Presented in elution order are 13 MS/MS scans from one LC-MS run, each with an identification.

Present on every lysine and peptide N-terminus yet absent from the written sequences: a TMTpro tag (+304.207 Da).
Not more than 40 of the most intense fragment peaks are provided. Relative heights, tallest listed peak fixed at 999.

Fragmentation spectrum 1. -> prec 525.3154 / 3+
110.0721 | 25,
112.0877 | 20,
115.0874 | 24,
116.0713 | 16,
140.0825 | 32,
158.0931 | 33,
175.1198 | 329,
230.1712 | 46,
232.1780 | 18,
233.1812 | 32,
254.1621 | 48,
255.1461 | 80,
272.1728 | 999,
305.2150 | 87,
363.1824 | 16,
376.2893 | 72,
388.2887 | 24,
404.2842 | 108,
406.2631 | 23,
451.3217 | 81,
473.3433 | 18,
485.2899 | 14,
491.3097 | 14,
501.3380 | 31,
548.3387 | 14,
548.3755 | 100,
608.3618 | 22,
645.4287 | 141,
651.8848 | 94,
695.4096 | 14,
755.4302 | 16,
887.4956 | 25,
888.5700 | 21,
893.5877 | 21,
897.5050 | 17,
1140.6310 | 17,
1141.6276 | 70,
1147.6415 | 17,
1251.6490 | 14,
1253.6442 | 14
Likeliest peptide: TTTFKDPR, very high
Molecular formula: C58[13C]14H118N14[15N]4O20
Mass error: +7.8 ppm
Fragment ions: [(175.12, "y1+"), (272.17, "y2+"), (406.26, "b1+"), (608.36, "b3+"), (755.43, "b4+"), (651.88, "b6++"), (158.09, "y1-NH3+"), (254.16, "y2-H2O+"), (255.15, "y2-NH3+"), (548.34, "int(KD)"), (695.41, "int(FKD)"), (112.09, "Imm-R-NH3"), (305.22, "whole tag")]

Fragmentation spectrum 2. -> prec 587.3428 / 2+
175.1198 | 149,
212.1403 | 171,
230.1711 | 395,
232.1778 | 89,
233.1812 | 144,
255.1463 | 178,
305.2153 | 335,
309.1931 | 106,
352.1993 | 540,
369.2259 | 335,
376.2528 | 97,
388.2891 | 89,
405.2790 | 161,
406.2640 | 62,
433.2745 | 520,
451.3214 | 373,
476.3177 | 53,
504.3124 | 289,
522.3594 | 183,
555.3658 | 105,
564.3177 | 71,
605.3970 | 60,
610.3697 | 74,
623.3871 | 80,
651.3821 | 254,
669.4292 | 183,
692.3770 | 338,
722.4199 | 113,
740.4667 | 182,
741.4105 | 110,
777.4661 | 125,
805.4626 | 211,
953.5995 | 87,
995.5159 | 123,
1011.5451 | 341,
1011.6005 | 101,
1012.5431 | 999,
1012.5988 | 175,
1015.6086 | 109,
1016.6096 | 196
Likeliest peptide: QMAGLPPR, very high
Molecular formula: C45[13C]7H89N13[15N]2O13S
Mass error: +4.3 ppm
From protein: Microfibrillar-associated protein 5 (Mfap5, Q9QZJ6)
Fragment ions: [(175.12, "y1+"), (369.23, "y3+"), (610.37, "y6+"), (741.41, "y7+"), (433.27, "b1+"), (564.32, "b2+"), (692.38, "b4+"), (805.46, "b5+"), (255.15, "y2-NH3+"), (352.20, "y3-NH3+"), (405.28, "a1+"), (777.47, "a5+"), (305.22, "whole tag")]

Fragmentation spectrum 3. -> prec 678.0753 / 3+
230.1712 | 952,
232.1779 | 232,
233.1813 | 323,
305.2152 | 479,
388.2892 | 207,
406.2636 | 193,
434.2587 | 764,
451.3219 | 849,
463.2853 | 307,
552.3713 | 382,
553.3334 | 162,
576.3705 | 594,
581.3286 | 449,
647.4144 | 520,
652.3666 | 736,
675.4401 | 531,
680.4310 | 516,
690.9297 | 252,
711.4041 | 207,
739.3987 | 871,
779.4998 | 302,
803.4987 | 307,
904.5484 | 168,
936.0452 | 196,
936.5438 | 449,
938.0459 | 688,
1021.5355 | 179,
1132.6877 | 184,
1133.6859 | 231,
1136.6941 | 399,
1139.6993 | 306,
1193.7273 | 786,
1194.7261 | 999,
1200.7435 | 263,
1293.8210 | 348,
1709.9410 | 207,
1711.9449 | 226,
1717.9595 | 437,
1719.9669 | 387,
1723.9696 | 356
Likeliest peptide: EFASPGQQKK, very high
Molecular formula: C73[13C]21H153N17[15N]6O25
Mass error: +5.2 ppm
From protein: Voltage-gated monoatomic cation channel TMEM109 (Tmem109, Q3UBX0)
Fragment ions: [(451.32, "y1+"), (1293.82, "y6+"), (647.41, "y6++"), (690.93, "y7++"), (434.26, "b1+"), (581.33, "b2+"), (652.37, "b3+"), (739.40, "b4+"), (1021.54, "b7+"), (406.26, "a1+"), (553.33, "a2+"), (711.40, "a4+"), (305.22, "whole tag")]
Apparently also in the isolation window: GTLVQTK, 2+, precursor 677.94. Ions: b2+ 463.29, y2+ 552.37, b3+ 576.37, b4+ 675.44, y3+ 680.43, y4+ 779.50, b5+ 803.50, b6+ 904.55

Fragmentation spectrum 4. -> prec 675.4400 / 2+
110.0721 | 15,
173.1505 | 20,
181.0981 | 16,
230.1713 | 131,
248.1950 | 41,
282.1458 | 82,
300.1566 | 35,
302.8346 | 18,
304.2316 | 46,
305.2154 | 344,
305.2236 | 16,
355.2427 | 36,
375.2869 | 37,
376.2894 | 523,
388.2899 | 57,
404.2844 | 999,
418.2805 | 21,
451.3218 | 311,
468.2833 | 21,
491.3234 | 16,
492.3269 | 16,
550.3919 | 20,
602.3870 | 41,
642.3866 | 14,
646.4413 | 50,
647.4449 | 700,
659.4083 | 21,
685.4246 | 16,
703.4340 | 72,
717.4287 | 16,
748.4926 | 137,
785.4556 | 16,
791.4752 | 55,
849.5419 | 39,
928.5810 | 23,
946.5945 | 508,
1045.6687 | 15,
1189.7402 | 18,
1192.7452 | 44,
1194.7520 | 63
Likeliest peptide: VPTTPVK, very high
Molecular formula: C50[13C]14H110N10[15N]4O16
Mass error: +5.9 ppm
From protein: TBC1 domain family member 22A (Tbc1d22a, Q8R5A6)
Fragment ions: [(451.32, "y1+"), (550.39, "y2+"), (647.44, "y3+"), (748.49, "y4+"), (849.54, "y5+"), (946.59, "y6+"), (404.28, "b1+"), (602.39, "b3+"), (703.43, "b4+"), (928.58, "y6-H2O+"), (685.42, "b4-H2O+"), (376.29, "a1+"), (282.15, "int(PTT-H2O)"), (300.16, "int(PTT)"), (305.22, "whole tag")]

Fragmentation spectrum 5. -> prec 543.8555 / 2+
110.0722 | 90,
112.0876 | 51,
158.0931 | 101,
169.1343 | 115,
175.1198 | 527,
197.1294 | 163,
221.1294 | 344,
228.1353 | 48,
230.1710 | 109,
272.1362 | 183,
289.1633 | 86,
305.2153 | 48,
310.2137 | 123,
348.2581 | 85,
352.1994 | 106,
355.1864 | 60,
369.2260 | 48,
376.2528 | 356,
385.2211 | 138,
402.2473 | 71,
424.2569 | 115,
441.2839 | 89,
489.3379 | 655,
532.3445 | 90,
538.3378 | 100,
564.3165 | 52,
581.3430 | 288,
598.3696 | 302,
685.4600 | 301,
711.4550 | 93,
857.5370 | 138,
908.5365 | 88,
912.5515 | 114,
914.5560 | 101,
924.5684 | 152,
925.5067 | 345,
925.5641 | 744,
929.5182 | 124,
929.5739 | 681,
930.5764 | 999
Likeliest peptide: AIPVINR, very high
Molecular formula: C43[13C]7H88N12[15N]2O12
Mass error: +7.6 ppm
From protein: Aminopeptidase (Lvrn, E9QJR0)
Fragment ions: [(175.12, "y1+"), (289.16, "y2+"), (402.25, "y3+"), (598.37, "y5+"), (711.46, "y6+"), (376.25, "b1+"), (489.34, "b2+"), (685.46, "b4+"), (158.09, "y1-NH3+"), (272.14, "y2-NH3+"), (385.22, "y3-NH3+"), (581.34, "y5-NH3+"), (348.26, "a1+"), (310.21, "int(IPV)"), (424.26, "int(PVIN)"), (112.09, "Imm-R-NH3"), (305.22, "whole tag")]

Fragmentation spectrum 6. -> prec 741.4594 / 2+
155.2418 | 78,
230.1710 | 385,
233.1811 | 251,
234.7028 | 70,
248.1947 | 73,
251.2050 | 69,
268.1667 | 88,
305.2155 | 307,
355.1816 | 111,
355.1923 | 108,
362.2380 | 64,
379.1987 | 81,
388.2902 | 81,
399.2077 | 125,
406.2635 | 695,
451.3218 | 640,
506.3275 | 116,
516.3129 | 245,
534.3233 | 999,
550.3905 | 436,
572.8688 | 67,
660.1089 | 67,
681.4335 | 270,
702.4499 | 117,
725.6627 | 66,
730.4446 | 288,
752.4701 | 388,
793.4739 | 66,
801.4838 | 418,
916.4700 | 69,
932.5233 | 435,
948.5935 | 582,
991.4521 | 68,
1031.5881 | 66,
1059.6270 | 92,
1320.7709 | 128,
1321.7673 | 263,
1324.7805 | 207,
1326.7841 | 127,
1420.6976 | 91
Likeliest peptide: TQPVAMVK, very high
Molecular formula: C54[13C]14H118N12[15N]4O17S
Mass error: +7.4 ppm
From protein: Protein PML (Pml, Q60953)
Fragment ions: [(451.32, "y1+"), (550.39, "y2+"), (681.43, "y3+"), (752.47, "y4+"), (948.59, "y6+"), (406.26, "b1+"), (534.32, "b2+"), (730.44, "b4+"), (801.48, "b5+"), (932.52, "b6+"), (1031.59, "b7+"), (1059.63, "y7-NH3+"), (516.31, "b2-H2O+"), (506.33, "a2+"), (702.45, "a4+"), (268.17, "int(PVA)"), (399.21, "int(PVAM)"), (305.22, "whole tag")]

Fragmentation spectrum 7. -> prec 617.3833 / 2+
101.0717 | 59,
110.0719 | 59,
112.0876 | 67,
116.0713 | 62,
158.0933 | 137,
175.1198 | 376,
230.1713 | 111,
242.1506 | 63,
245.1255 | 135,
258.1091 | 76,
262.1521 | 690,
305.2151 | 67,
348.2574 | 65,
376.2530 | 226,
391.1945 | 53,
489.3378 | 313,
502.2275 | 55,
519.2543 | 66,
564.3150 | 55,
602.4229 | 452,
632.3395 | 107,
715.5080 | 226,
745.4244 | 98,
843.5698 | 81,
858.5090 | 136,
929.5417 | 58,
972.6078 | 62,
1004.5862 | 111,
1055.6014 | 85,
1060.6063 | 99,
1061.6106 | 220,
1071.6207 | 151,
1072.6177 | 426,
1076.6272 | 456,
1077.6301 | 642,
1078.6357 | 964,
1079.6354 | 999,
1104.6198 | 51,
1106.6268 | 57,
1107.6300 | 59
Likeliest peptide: ALLIQESR, very high
Molecular formula: C48[13C]7H97N13[15N]2O16
Mass error: +8.7 ppm
From protein: E3 ubiquitin-protein ligase UBR3 (Ubr3, Q5U430)
Fragment ions: [(175.12, "y1+"), (262.15, "y2+"), (391.19, "y3+"), (519.25, "y4+"), (632.34, "y5+"), (745.42, "y6+"), (858.51, "y7+"), (376.25, "b1+"), (489.34, "b2+"), (602.42, "b3+"), (715.51, "b4+"), (843.57, "b5+"), (972.61, "b6+"), (158.09, "y1-NH3+"), (245.13, "y2-NH3+"), (502.23, "y4-NH3+"), (348.26, "a1+"), (101.07, "Imm-Q"), (112.09, "Imm-R-NH3"), (305.22, "whole tag")]

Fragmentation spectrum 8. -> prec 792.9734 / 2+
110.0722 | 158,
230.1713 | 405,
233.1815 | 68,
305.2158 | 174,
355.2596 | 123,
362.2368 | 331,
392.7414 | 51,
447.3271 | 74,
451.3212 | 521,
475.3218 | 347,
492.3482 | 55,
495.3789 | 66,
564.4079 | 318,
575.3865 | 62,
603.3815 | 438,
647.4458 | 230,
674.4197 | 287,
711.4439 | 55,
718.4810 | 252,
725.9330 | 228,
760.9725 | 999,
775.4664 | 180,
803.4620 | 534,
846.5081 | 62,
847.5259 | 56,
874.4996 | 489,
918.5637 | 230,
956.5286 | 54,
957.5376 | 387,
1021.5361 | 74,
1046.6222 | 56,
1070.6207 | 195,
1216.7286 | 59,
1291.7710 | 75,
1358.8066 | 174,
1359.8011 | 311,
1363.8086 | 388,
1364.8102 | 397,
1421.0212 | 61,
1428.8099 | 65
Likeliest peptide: GLQAEAM(ox)LK, very high
Molecular formula: C57[13C]14H123N13[15N]4O20S
Mass error: +7.6 ppm
From protein: Guanylate-binding protein 2 (Gbp2, Q9Z0E6)
Fragment ions: [(451.32, "y1+"), (564.41, "y2+"), (711.44, "y3+"), (362.24, "b1+"), (475.32, "b2+"), (603.38, "b3+"), (674.42, "b4+"), (803.46, "b5+"), (874.50, "b6+"), (1021.54, "b7+"), (647.45, "y3-CH4SO+"), (718.48, "y4-CH4SO+"), (847.53, "y5-CH4SO+"), (918.56, "y6-CH4SO+"), (1046.62, "y7-CH4SO+"), (957.54, "b7-CH4SO+"), (1070.62, "b8-CH4SO+"), (447.33, "a2+"), (575.39, "a3+"), (775.47, "a5+"), (846.51, "a6+"), (760.97, "parent-CH4SO++"), (305.22, "whole tag")]

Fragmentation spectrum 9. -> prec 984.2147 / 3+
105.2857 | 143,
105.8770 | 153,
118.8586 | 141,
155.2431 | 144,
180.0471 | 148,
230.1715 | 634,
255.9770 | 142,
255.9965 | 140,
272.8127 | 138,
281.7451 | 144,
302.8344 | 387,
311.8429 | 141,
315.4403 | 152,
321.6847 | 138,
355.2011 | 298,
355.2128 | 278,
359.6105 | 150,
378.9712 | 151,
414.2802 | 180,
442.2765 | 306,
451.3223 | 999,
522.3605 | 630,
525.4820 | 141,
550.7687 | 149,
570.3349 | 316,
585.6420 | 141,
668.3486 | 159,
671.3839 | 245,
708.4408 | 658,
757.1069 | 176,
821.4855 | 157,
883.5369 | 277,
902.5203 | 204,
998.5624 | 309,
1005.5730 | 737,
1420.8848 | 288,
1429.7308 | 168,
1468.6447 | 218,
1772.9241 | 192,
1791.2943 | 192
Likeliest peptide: HQTVLDNTEGKNPAEWAK, very high
Molecular formula: C112[13C]21H211N29[15N]6O39
Mass error: +3.1 ppm
Fragment ions: [(451.32, "y1+"), (522.36, "y2+"), (708.44, "y3+"), (1005.57, "y6+"), (442.28, "b1+"), (570.33, "b2+"), (671.38, "b3+"), (883.54, "b5+"), (998.56, "b6+"), (414.28, "a1+")]

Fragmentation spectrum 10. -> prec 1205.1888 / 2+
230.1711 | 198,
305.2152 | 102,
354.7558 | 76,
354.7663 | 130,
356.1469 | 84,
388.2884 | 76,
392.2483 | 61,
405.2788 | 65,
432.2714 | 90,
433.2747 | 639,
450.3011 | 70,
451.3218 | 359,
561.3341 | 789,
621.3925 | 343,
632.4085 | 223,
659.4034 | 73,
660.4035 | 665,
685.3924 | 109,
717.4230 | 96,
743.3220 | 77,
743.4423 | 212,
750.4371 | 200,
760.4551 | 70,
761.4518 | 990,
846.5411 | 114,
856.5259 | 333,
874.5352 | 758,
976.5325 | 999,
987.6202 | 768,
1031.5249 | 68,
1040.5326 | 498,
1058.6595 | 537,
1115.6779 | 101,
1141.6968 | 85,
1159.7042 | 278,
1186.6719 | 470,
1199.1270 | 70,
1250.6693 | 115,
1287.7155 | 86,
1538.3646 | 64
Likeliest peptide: QQVTILATPLPEESM(ox)K, very high
Molecular formula: C94[13C]14H183N21[15N]4O33S
Mass error: +6.2 ppm
From protein: Syntaxin-4 (Stx4, P70452)
Fragment ions: [(451.32, "y1+"), (685.39, "y3+"), (1040.53, "y6+"), (1250.67, "y8+"), (433.27, "b1+"), (561.33, "b2+"), (660.40, "b3+"), (761.45, "b4+"), (874.54, "b5+"), (987.62, "b6+"), (1058.66, "b7+"), (1159.70, "b8+"), (621.39, "y3-CH4SO+"), (750.44, "y4-CH4SO+"), (976.53, "y6-CH4SO+"), (1186.67, "y8-CH4SO+"), (1287.72, "y9-CH4SO+"), (743.44, "b4-H2O+"), (856.53, "b5-H2O+"), (1141.70, "b8-H2O+"), (405.28, "a1+"), (632.41, "a3+"), (846.54, "a5+"), (356.15, "int(PEE)"), (305.22, "whole tag")]

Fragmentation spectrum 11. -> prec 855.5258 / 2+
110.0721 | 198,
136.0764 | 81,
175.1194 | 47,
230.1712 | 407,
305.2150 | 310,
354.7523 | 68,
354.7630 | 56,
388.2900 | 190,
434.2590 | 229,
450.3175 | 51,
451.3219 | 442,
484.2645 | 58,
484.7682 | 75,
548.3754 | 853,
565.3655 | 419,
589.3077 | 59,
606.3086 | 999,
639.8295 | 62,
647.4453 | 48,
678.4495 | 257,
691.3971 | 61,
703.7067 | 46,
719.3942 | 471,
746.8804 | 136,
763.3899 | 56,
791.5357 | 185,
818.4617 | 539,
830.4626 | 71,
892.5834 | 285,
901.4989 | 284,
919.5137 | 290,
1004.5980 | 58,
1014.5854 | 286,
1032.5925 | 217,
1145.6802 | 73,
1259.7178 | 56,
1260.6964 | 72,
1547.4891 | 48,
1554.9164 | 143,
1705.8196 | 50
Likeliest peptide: EGDIVTLINK, very high
Molecular formula: C64[13C]14H134N14[15N]4O23
Mass error: +8.8 ppm
From protein: SH3 domain-containing kinase-binding protein 1 (Sh3kbp1, Q8R550)
Fragment ions: [(451.32, "y1+"), (565.37, "y2+"), (678.45, "y3+"), (791.54, "y4+"), (892.58, "y5+"), (434.26, "b1+"), (606.31, "b3+"), (719.39, "b4+"), (818.46, "b5+"), (919.51, "b6+"), (1032.59, "b7+"), (1145.68, "b8+"), (1259.72, "b9+"), (901.50, "b6-H2O+"), (1014.59, "b7-H2O+"), (691.40, "a4+"), (1004.60, "a7+"), (305.22, "whole tag")]

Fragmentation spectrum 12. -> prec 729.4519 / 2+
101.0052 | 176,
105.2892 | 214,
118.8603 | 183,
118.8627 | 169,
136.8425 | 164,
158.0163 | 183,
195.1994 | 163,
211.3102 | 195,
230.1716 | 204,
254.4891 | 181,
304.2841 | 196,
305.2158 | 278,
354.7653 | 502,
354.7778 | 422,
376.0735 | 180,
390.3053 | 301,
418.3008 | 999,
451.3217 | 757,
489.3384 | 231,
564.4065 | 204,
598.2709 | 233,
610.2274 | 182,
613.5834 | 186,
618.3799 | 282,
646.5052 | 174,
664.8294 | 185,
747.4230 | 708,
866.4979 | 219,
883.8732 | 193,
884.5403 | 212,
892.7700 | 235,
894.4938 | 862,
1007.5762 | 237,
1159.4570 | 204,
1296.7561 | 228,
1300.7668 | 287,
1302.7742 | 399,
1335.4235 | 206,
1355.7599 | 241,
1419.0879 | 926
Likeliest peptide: LAEEFLK, very high
Molecular formula: C56[13C]14H114N10[15N]4O18
Mass error: +7.3 ppm
From protein: Dystonin (Dst, Q91ZU6)
Fragment ions: [(451.32, "y1+"), (564.41, "y2+"), (418.30, "b1+"), (489.34, "b2+"), (618.38, "b3+"), (747.42, "b4+"), (894.49, "b5+"), (1007.58, "b6+"), (390.31, "a1+"), (866.50, "a5+"), (305.22, "whole tag")]

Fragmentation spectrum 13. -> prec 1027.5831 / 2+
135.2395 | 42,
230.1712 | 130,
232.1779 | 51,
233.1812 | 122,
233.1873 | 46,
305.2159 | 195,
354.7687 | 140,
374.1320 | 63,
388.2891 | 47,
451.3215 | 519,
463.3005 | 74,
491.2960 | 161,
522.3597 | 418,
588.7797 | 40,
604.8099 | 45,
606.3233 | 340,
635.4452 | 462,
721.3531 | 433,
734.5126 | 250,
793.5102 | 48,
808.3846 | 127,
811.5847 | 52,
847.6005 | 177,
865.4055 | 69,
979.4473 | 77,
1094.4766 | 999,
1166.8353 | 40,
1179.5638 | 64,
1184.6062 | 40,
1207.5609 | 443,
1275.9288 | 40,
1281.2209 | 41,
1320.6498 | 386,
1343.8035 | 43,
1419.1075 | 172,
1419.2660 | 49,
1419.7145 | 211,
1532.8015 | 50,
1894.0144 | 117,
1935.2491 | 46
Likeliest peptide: WDDSGNDIIVLAK, very high
Molecular formula: C80[13C]14H150N18[15N]4O28
Mass error: +8.5 ppm
Fragment ions: [(451.32, "y1+"), (522.36, "y2+"), (635.45, "y3+"), (734.51, "y4+"), (847.60, "y5+"), (491.30, "b1+"), (606.32, "b2+"), (721.35, "b3+"), (808.38, "b4+"), (865.41, "b5+"), (979.45, "b6+"), (1094.48, "b7+"), (1207.56, "b8+"), (1320.65, "b9+"), (1419.71, "b10+"), (1532.80, "b11+"), (463.30, "a1+"), (1179.56, "a8+"), (374.13, "int(DSGN)"), (305.22, "whole tag")]

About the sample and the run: The material is from Mus musculus. The sample: run type: fraction series; material: white adipose tissue; fraction: basic pH reverse phase fraction 34. Protease used: trypsin. Acquisition details: instrument Q Exactive HF, fragmentation HCD.